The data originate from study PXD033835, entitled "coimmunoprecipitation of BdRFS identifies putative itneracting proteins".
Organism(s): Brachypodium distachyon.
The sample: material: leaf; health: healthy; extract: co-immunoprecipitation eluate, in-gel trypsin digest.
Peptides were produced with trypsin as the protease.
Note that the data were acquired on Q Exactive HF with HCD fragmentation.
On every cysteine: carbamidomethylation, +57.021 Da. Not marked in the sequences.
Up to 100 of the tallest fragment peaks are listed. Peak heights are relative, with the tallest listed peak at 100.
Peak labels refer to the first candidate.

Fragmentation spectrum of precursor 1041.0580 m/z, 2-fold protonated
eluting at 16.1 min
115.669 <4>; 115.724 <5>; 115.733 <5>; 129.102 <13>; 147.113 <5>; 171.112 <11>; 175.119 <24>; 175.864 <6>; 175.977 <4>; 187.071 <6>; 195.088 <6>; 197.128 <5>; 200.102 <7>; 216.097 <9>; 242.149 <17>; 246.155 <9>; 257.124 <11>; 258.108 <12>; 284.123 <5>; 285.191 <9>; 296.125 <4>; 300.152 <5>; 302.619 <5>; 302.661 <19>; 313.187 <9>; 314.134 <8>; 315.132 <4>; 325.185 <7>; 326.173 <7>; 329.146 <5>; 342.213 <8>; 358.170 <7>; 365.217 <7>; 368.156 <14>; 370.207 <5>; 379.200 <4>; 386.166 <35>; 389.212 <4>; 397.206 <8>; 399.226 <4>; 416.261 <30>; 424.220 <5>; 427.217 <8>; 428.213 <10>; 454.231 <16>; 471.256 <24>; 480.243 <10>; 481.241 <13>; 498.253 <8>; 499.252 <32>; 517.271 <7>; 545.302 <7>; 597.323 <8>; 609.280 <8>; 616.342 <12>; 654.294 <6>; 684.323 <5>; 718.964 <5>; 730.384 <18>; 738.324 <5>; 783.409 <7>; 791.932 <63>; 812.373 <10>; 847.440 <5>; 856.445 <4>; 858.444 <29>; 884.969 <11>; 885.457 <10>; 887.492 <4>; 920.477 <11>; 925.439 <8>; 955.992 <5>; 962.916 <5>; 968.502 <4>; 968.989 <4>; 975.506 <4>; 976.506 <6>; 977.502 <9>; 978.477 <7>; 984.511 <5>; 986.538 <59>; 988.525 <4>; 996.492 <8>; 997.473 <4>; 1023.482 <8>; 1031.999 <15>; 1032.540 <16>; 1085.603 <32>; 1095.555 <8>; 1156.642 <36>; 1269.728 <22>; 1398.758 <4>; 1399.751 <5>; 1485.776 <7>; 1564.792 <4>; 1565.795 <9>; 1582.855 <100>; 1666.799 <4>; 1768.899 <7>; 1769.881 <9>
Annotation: 175.119 [y(1) +R], 246.155 [y(2) +A], 416.261 [y(4) +GL], 545.302 [y(5) +E], 616.342 [y(6) +A], 730.384 [y(7) +N], 858.444 [y(8) +Q], 986.538 [y(9) +K], 1085.603 [y(10) +V], 1156.642 [y(11) +A], 1269.728 [y(12) +L], 1398.758 [y(13) +E], 1485.776 [y(14) +S], 1582.855 [y(15) +P], 791.932 [y(15)++], 856.445 [y(16)++ +E], 1768.899 [y(17) +G], 884.969 [y(17)++], 920.477 [y(18)++ +A], 955.992 [y(19)++ +A], 984.511 [y(20)++ +G], 171.112 [b(2) +IG], 242.149 [b(3) +A], 313.187 [b(4) +A], 370.207 [b(5) +G], 499.252 [b(6) +E], 812.373 [b(9) +PSE], 996.492 [b(11) +LA], 1095.555 [b(12) +V], 342.213 [y(3)-NH3], 783.409 [y(15)-NH3++], 847.440 [y(16)-H2O++], 975.506 [y(20)-H2O++], 481.241 [b(6)-H2O], 978.477 [b(11)-H2O], 285.191 [a(4)], 471.256 [a(6)], 968.502 [a(11)], 1032.540 [parent-NH3++], 187.071 [int GE], 200.102 [int GAA], 257.124 [int GAAG], 258.108 [int AGE], 284.123 [int GEP], 296.125 [int EPS-H2O], 300.152 [int EGL], 314.134 [int EPS], 329.146 [int AAGE], 427.217 [int PSEL], 498.253 [int PSELA], 597.323 [int PSELAV], 1399.751 [y(13) isotope]
Best match: IGAAGEPSELAVKQNAEGLAR (0.99)
Mods: none; Explained intensity: 68%; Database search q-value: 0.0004; From protein: Fructose-bisphosphate aldolase (LOC100832935, I1GXE4); Residues: 149-169; Observed mass: 2080.101 Da; Order not fixed by the main ion series: G18-L19